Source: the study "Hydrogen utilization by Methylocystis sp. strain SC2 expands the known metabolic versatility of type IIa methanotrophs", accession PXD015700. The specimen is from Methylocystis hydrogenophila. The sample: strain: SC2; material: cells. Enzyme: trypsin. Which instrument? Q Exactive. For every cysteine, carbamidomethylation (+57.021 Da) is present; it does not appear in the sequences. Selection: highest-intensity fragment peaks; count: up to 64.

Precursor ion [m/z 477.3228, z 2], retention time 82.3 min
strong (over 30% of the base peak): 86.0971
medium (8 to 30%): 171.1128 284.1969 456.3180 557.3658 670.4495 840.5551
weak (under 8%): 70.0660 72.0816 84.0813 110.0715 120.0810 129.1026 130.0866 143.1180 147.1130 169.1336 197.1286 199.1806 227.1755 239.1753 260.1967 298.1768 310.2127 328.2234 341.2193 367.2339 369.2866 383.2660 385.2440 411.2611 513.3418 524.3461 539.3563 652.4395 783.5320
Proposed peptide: LGLLTPVLK [confident]
Modified residues: none | Formula: C46H84N10O11 | Theoretical neutral mass: 952.6321 Da | Precursor mass error: -1.1 ppm | Backbone bonds with an ion: 7 of 8 | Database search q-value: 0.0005 | Precursor neutral mass: 952.631 Da | Order not fixed by the main ion series: P6-V7
Marked peaks:
mz,ion
70.0660,imm(P)
72.0816,imm(V)
84.0813,imm(K-NH3)
86.0971,imm(L/I)
129.1026,y1-H2O
130.0866,y1-NH3
143.1180,a2
147.1130,y1
169.1336,internal-PV-CO
171.1128,b2
197.1286,internal-PV
199.1806,internal-LL-CO
227.1755,internal-LL
260.1967,y2
284.1969,b3
298.1768,internal-TPV
310.2127,internal-PVL
328.2234,internal-LLT
383.2660,y7-H2O++
385.2440,internal-GLLT
411.2611,internal-LTPV
456.3180,y4
539.3563,y5-H2O
557.3658,y5
652.4395,y6-H2O
670.4495,y6
783.5320,y7
840.5551,y8